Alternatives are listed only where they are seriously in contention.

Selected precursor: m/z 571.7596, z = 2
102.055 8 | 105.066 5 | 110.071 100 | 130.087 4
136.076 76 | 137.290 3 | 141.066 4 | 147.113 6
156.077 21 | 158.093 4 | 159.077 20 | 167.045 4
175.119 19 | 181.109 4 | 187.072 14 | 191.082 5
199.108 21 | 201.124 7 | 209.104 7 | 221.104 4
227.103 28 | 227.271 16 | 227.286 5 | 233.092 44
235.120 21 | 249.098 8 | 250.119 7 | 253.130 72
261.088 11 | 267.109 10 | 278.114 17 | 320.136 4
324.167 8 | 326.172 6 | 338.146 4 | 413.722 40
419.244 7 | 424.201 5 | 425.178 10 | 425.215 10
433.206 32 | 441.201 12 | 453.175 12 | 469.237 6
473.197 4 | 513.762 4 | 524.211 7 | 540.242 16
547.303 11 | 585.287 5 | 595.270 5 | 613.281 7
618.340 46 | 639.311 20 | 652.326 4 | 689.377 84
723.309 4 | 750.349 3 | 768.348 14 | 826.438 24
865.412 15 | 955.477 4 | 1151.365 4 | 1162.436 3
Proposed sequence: YNPEVDTAPH
Estimated confidence: 99%
PTMs: none | Calculated monoisotopic mass: 1141.5040 Da | Precursor mass error: +0.6 ppm | Observed mass: 1141.505 Da | Cleavage: one end was not made by the enzyme | Order not shown by the fragments: Y1-N2
Fragment matches: 102.055 -> imm. E | 110.071 -> imm. H | 136.076 -> imm. Y | 156.077 -> y_1 | 199.108 -> PE-CO internal | 227.103 -> PE internal | 235.120 -> y_2-H2O | 250.119 -> a_2 | 253.130 -> y_2 | 261.088 -> b_2-NH3 | 278.114 -> b_2 | 324.167 -> y_3 | 326.172 -> PEV internal | 424.201 -> y_8-H2O(2+) | 425.215 -> y_4 | 433.206 -> y_8(2+) | 441.201 -> PEVD internal | 540.242 -> y_5 | 613.281 -> PEVDTA internal | 639.311 -> y_6 | 750.349 -> y_7-H2O | 768.348 -> y_7 | 865.412 -> y_8

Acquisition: Proteins were digested with trypsin. Fragmentation by HCD.